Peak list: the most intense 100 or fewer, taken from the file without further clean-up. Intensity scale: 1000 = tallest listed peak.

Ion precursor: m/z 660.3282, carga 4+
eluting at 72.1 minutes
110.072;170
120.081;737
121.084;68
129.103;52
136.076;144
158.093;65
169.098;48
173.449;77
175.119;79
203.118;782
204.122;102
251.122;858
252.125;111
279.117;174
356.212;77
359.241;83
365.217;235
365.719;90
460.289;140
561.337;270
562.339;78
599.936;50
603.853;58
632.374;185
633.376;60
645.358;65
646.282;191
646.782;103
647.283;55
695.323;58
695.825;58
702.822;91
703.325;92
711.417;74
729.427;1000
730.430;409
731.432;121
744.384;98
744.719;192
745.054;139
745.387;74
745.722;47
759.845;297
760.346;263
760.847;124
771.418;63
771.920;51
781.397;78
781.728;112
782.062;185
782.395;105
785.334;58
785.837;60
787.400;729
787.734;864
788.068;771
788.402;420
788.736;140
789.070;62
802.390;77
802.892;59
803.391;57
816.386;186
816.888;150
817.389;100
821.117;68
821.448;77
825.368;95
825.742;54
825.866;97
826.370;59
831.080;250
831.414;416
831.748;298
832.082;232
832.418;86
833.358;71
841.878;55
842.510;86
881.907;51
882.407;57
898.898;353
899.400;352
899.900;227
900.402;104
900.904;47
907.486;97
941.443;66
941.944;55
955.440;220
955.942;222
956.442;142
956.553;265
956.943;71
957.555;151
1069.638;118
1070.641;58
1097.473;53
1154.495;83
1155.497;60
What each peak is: 110.072 -> imm H | 120.081 -> imm F | 121.084 -> imm F M+1 | 158.093 -> y1-NH3 | 169.098 -> PA internal | 175.119 -> y1 | 251.122 -> a2 | 252.125 -> a2 M+1 | 279.117 -> b2 | 356.212 -> y7-H2O²⁺ | 359.241 -> y3 | 365.217 -> y7²⁺ | 365.719 -> y7²⁺ M+1 | 460.289 -> y4 | 561.337 -> y5 | 562.339 -> y5 M+1 | 603.853 -> y11²⁺ | 632.374 -> y6 | 633.376 -> y6 M+1 | 711.417 -> y7-H2O | 729.427 -> y7 | 730.430 -> y7 M+1 | 731.432 -> y7 M+2 | 744.384 -> y20³⁺ | 744.719 -> y20³⁺ M+1 | 745.054 -> y20³⁺ M+2 | 745.387 -> y20³⁺ M+3 | 771.418 -> y14²⁺ | 771.920 -> y14²⁺ M+1 | 785.334 -> b13²⁺ | 785.837 -> b13²⁺ M+1 | 787.400 -> y21³⁺ | 787.734 -> y21³⁺ M+1 | 788.068 -> y21³⁺ M+2 | 788.402 -> y21³⁺ M+3 | 831.080 -> y22³⁺ | 831.414 -> y22³⁺ M+1 | 831.748 -> y22³⁺ M+2 | 832.082 -> y22³⁺ M+3 | 833.358 -> b14-NH3²⁺ | 841.878 -> b14²⁺ | 842.510 -> y8 | 898.898 -> b15²⁺ | 899.400 -> b15²⁺ M+1 | 899.900 -> b15²⁺ M+2 | 900.402 -> b15²⁺ M+3 | 955.440 -> b16²⁺ | 955.942 -> b16²⁺ M+1 | 956.442 -> b16²⁺ M+2 | 956.553 -> y9 | 956.943 -> b16²⁺ M+3 | 957.555 -> y9 M+1 | 1069.638 -> y10 | 1070.641 -> y10 M+1 | 1097.473 -> b9
Potential peptides:
  FMEFDREAAFGMHLNIPATTAIR [0.99]
Error: +0.2 ppm
Bonds covered: 14 of 22
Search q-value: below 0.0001
Stretches of unproven order: F4-A9, F10-M12, A21-I22

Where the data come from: The protein sample was treated with trypsin for digestion. Setup: Orbitrap Fusion Lumos, HCD.